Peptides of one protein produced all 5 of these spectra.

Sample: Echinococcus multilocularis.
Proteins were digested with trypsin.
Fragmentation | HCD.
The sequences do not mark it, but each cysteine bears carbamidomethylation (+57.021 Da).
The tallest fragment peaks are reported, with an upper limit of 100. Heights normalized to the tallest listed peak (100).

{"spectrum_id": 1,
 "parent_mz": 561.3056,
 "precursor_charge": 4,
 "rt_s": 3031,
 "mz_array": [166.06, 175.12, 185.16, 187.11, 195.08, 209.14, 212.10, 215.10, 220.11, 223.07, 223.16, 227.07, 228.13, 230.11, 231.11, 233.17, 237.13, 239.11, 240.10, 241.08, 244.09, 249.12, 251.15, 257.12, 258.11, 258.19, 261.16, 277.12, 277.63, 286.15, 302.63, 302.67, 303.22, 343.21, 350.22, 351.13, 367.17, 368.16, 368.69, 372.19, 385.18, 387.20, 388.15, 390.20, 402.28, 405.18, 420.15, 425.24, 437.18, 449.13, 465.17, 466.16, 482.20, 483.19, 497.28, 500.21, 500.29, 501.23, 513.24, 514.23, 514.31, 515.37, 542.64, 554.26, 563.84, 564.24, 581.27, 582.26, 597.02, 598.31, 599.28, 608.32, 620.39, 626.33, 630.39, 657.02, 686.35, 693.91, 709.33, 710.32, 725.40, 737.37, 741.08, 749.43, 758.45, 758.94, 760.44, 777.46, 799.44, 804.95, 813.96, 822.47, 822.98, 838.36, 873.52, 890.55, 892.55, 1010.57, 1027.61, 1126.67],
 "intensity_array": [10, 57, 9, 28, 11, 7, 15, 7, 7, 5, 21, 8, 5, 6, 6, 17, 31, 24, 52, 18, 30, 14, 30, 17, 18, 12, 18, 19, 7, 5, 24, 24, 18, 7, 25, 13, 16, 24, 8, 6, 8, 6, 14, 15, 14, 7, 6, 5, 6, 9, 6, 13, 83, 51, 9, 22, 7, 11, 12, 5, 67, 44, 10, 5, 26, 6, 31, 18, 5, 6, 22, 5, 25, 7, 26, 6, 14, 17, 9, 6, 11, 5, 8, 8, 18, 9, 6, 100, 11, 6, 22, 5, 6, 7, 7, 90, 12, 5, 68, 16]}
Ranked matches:
#1 QQQDVQEFLVHLFDLVKR (99%)
Identified fragments: y1 175.12 | int DV-CO 187.11 | int VH-CO 209.14 | int DV 215.10 | int HL-CO 223.16 | int VQ 228.13 | int QE-CO 230.11 | int FL-CO 233.17 | int VH 237.13 | b2-H2O 239.11 | b2-NH3 240.10 | int QD 244.09 | int EF-CO 249.12 | int HL 251.15 | b2 257.12 | int QE 258.11 | y4^2 258.19 | int FL 261.16 | int EF 277.12 | y2 303.22 | y8^3 343.21 | int LVH 350.22 | b3-H2O 367.17 | b3-NH3 368.16 | int EFL-H2O 372.19 | b3 385.18 | int EFL 390.20 | y3 402.28 | int QEF 405.18 | b4-H2O 482.20 | b4-NH3 483.19 | int FLVH 497.28 | b4 500.21 | int HLFD 513.24 | y8^2 514.31 | y4 515.37 | y9^2 563.84 | b5-H2O 581.27 | b5-NH3 582.26 | b5 599.28 | y10^2 620.39 | y5 630.39 | y11^2 693.91 | b6-H2O 709.33 | b6-NH3 710.32 | y12-H2O^2 749.43 | y12^2 758.45 | y6-NH3 760.44 | y6 777.46 | y13-NH3^2 813.96 | y13^2 822.47 | y13^2 M+1 822.98 | y7-NH3 873.52 | y7 890.55 | y8-NH3 1010.57 | y8 1027.61 | y9 1126.67

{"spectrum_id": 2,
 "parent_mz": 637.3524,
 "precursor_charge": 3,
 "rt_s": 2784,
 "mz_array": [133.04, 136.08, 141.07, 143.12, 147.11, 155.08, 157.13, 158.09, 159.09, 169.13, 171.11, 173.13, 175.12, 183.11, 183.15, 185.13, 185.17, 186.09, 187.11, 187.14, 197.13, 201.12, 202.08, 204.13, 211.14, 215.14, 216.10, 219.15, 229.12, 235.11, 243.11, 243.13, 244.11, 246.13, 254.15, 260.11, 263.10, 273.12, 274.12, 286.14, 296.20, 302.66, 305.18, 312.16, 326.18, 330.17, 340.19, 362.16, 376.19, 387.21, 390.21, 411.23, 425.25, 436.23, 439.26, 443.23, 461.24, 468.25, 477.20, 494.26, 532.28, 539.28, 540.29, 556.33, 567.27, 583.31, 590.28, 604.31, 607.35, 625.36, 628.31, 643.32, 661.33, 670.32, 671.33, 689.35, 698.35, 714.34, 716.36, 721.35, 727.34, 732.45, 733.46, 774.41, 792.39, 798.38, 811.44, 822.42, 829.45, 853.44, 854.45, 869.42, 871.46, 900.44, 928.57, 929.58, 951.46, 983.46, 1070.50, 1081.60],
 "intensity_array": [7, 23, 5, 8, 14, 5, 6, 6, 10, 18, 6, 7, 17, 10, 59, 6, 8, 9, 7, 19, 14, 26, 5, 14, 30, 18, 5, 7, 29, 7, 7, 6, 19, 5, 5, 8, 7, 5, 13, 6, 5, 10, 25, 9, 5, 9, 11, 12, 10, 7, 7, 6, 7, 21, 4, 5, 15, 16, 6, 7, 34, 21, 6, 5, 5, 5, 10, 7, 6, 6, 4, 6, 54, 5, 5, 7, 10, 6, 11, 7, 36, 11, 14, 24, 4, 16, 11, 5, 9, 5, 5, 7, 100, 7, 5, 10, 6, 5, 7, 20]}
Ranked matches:
#1 VETILCLPIPLEAATNR (99%)
Identified fragments: imm. C(cam) 133.04 | y1-NH3 158.09 | y1 175.12 | a2 201.12 | b2 229.12 | b3-H2O 312.16 | b3 330.17 | int ILC 387.21 | y3 390.21 | int PLEA 411.23 | y8^2 436.23 | y4 461.24 | y5 532.28 | b5 556.33 | y6-H2O 643.32 | y6 661.33 | b6-H2O 698.35 | b6 716.36 | y7 774.41 | b7-H2O 811.44 | b7 829.45 | y8 871.46 | y10 1081.60

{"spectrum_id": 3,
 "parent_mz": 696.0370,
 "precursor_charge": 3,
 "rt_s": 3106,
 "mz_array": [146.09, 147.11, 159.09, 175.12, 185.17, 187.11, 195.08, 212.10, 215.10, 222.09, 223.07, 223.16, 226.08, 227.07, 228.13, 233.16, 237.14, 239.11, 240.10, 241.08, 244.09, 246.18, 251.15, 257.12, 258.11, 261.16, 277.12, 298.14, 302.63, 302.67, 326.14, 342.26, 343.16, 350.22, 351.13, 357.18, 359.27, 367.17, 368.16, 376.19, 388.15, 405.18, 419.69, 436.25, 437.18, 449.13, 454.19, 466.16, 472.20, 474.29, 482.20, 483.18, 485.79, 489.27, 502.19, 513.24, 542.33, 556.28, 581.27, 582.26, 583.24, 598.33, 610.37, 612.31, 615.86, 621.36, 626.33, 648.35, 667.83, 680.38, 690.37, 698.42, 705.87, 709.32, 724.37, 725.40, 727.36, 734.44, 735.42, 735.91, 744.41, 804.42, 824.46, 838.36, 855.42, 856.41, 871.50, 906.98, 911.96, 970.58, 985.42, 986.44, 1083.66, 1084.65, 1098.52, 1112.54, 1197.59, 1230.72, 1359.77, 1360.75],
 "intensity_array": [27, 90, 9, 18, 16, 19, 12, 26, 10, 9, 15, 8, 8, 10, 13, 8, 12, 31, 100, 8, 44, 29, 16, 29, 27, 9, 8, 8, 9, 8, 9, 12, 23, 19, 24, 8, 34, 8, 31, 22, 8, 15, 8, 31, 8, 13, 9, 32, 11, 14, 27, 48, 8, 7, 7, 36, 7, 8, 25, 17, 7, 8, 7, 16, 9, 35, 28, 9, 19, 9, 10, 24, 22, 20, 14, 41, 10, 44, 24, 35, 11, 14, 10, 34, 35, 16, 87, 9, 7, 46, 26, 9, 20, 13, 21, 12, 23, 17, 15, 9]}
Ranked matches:
#1 QQQDVQEFLVHLFDLVK (99%)
Identified fragments: y1 147.11 | int DV-CO 187.11 | int DV 215.10 | int HL-CO 223.16 | int VQ 228.13 | int FL-CO 233.16 | int VH 237.14 | b2-H2O 239.11 | b2-NH3 240.10 | int QD 244.09 | y2 246.18 | int HL 251.15 | b2 257.12 | int QE 258.11 | int FL 261.16 | int EF 277.12 | y5-NH3^2 302.67 | int QDV 343.16 | int LVH 350.22 | int VQE 357.18 | y3 359.27 | b3-H2O 367.17 | b3-NH3 368.16 | int LFD 376.19 | int QEF 405.18 | y7^2 436.25 | int DVQE 472.20 | y4 474.29 | b4-H2O 482.20 | b4-NH3 483.18 | y8^2 485.79 | int EFLV 489.27 | int HLFD 513.24 | y9^2 542.33 | b5-H2O 581.27 | b5-NH3 582.26 | y10^2 615.86 | y5 621.36 | b11-H2O^2 667.83 | y11^2 680.38 | precursor-NH3^3 690.37 | b6-H2O 709.32 | b12-H2O^2 724.37 | y6 734.44 | y12-NH3^2 735.91 | y12^2 744.41 | b7-H2O 838.36 | b14-H2O^2 855.42 | y7 871.50 | y15-NH3^2 906.98 | b15-H2O^2 911.96 | y8 970.58 | y9 1083.66 | b9-H2O 1098.52 | b10-H2O 1197.59 | y10 1230.72 | y11 1359.77

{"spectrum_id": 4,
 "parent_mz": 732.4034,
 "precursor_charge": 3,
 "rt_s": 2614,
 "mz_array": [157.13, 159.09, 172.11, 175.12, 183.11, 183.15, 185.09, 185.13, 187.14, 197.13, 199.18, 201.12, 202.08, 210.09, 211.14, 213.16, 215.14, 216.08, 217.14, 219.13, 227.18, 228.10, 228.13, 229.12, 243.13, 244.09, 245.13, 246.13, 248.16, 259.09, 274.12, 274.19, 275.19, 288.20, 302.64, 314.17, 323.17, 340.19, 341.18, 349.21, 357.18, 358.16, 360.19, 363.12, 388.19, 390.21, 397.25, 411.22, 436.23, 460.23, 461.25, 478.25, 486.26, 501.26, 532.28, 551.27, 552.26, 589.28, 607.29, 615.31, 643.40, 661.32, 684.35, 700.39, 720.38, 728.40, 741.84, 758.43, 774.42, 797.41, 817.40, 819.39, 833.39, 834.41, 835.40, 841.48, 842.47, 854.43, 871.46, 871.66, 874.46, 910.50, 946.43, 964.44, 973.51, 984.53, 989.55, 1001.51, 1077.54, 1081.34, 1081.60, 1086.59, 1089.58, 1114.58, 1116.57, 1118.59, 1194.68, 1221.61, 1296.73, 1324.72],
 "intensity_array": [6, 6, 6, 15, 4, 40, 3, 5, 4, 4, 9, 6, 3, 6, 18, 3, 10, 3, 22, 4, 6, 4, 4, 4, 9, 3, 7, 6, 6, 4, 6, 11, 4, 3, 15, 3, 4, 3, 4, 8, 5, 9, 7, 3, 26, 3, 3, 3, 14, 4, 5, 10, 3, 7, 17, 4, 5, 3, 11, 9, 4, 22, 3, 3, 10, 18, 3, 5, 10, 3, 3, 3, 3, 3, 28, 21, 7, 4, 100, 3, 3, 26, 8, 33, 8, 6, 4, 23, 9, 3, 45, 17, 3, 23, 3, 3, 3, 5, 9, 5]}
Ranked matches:
#1 ERVETILCLPIPLEAATNR (99%)
Identified fragments: y1 175.12 | int PLE 340.19 | y3 390.21 | int PLEA 411.22 | y8^2 436.23 | y4 461.25 | b8^2 501.26 | y5 532.28 | b5 615.31 | y6 661.32 | b6 728.40 | y7 774.42 | b7 841.48 | y8-NH3 854.43 | y8 871.46 | a8 973.51 | y9 984.53 | b8 1001.51 | y10 1081.60 | a9 1086.59 | b9 1114.58 | y11 1194.68 | a11 1296.73 | b11 1324.72

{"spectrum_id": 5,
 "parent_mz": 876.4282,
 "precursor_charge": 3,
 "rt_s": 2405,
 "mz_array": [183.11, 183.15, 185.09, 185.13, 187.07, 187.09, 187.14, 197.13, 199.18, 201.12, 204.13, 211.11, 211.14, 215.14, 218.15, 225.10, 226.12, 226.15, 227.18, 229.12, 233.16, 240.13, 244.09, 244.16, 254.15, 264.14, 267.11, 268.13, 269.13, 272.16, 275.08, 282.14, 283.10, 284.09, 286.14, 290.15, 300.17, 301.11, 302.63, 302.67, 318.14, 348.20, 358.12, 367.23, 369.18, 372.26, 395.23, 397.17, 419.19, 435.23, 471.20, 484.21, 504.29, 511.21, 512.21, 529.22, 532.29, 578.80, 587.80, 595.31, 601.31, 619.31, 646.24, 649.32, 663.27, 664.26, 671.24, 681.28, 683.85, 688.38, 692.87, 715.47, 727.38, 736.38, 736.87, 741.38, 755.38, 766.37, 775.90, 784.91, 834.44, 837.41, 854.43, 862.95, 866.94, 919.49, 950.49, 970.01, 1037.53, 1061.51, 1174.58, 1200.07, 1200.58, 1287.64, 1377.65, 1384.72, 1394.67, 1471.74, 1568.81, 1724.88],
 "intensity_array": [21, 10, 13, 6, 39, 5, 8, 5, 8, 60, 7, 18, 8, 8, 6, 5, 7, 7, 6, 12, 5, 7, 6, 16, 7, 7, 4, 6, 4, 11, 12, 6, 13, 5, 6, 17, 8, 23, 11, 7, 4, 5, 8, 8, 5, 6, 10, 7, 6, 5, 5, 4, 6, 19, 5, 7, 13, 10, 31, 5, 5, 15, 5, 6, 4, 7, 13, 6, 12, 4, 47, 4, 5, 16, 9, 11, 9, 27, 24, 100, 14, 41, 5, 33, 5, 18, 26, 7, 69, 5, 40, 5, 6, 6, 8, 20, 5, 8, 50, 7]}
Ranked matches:
#1 EVGENCTIGVPSPLHSLAFTVEDR (99%)
Identified fragments: int PL-CO 183.15 | int PS 185.09 | int LA 185.13 | int GE 187.07 | int TI-CO 187.14 | int VP 197.13 | a2 201.12 | b2-H2O 211.11 | int PL 211.14 | int TI 215.14 | int HS 225.10 | b2 229.12 | int EN 244.09 | int GVP 254.15 | int PSP-H2O 264.14 | b3-H2O 268.13 | int NC 275.08 | int PSP 282.14 | int GEN-H2O 283.10 | b3 286.14 | y2 290.15 | int GEN 301.11 | int PLH 348.20 | int IGVP 367.23 | int PSPL 395.23 | b4-H2O 397.17 | y3 419.19 | int SPLH 435.23 | b5-H2O 511.21 | int PSPLH 532.29 | y10^2 587.80 | y5 619.31 | b6-H2O 671.24 | y12-H2O^2 683.85 | y12^2 692.87 | y13-H2O^2 727.38 | y13^2 736.38 | y6 766.37 | y14-H2O^2 775.90 | y14^2 784.91 | y15^2 834.44 | y7 837.41 | y16^2 862.95 | y17^2 919.49 | y8 950.49 | y9 1037.53 | y10 1174.58 | y12 1384.72 | y14 1568.81

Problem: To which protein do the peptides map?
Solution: Ubiquitin carboxyl-terminal hydrolase (EmuJ_000095700, A0A087VYJ9).

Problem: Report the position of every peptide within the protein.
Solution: QQQDVQEFLVHLFDLVK (445-461), QQQDVQEFLVHLFDLVKR (445-462), EVGENCTIGVPSPLHSLAFTVEDR (463-486), ERVETILCLPIPLEAATNR (499-517), VETILCLPIPLEAATNR (501-517).

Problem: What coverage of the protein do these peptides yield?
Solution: They account for 61 of the protein's 888 residues (7%).